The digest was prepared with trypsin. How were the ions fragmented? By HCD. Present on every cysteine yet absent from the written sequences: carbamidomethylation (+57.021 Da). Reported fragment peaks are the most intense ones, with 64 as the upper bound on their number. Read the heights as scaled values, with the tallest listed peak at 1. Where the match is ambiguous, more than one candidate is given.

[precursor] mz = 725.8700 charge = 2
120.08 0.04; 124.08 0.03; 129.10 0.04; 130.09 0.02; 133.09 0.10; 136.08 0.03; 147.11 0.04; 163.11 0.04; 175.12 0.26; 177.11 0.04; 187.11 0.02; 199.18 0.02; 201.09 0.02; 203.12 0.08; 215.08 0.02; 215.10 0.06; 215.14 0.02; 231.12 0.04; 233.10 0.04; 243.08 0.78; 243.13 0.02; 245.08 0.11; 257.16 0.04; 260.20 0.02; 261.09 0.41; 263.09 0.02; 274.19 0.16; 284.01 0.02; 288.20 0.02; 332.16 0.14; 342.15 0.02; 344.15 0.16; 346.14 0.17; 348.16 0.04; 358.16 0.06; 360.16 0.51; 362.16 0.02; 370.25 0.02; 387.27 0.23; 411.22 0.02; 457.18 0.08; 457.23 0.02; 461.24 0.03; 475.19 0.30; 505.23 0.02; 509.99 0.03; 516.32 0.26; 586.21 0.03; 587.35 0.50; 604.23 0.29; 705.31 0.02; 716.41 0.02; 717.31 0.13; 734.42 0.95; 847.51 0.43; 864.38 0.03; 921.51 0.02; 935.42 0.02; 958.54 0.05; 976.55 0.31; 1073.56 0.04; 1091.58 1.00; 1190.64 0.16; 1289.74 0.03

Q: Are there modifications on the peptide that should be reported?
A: The answer is yes: acetylation on the N-terminus.

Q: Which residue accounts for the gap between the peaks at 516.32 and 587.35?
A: Peak-to-peak difference 71.03; matches alanine (A), residue mass 71.04.

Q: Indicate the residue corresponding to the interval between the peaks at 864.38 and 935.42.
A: gap=71.04; residue=alanine (A); residue mass=71.04

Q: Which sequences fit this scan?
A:
1. (+42.01)-SMVDELFAEIVR, probability 99%

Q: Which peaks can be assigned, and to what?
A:
ion	m/z
y9	1091.58
y6	734.42
b2-18	243.08
b3	360.16
y5	587.35
y7	847.51
b2	261.09
y8	976.55
b4	475.19
b5	604.23
y4	516.32
y1	175.12
y3	387.27
internal MVD	346.14
y2	274.19
internal VDE	344.15
y10	1190.64
a3	332.16
b6	717.31
internal DE	245.08
b4-18	457.18
internal MV-28	203.12
internal VD	215.10
internal DEL	358.16
y8-18	958.54
y9-18	1073.56
internal MV	231.12
Imm-F	120.08
y2-17	257.16
internal FAE	348.16
a2	233.10
b7	864.38
internal ELFA	461.24
b5-18	586.21
internal AE	201.09
b3-18	342.15
internal EL	243.13
internal EL-28	215.14
y6-18	716.41
b8	935.42
internal VDEL	457.23
internal VD-28	187.11
y3-17	370.25
internal DELF	505.23